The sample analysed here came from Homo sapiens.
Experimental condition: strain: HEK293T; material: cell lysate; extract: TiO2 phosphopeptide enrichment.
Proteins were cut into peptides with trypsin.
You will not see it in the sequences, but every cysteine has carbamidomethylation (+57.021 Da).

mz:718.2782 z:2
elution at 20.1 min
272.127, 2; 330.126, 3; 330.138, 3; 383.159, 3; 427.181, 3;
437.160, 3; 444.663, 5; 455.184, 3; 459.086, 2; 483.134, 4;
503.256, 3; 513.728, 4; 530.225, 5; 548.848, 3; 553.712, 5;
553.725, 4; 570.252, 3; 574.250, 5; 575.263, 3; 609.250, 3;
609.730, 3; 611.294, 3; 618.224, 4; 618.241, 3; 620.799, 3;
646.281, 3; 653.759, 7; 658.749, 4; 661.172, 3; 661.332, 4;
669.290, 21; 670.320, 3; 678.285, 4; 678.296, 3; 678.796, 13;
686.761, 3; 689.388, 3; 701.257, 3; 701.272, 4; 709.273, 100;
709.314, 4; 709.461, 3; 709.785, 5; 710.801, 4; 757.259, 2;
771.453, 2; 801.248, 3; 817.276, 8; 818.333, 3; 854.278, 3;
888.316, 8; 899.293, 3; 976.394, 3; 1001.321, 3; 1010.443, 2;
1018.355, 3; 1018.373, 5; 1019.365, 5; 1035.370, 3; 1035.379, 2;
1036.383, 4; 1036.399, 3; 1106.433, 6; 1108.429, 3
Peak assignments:
mz,ion
574.250,y3
817.276,y4
888.316,y5
444.663,y5++
1035.379,y6
1106.433,y7
553.712,y7++
618.241,y8++
653.759,y9++
330.126,b3
1018.355,y6-NH3
609.730,y8-NH3++
383.159,b4-H2O
530.225,b5-H2O
669.290,precursor-H3PO4++
709.273,precursor-H2O++
Matches:
1. EAEAFAY[Phospho]Y[Phospho]RR (confidence 99%)
Calculated monoisotopic mass: 1434.5370 Da
Precursor error: +3.3 ppm
Bonds covered: 7 of 9
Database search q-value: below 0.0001
Source protein: MAX gene-associated protein (MGA, Q8IWI9)
Protein positions: 2417-2426
Taxon: Homo sapiens
Neutral mass: 1434.542 Da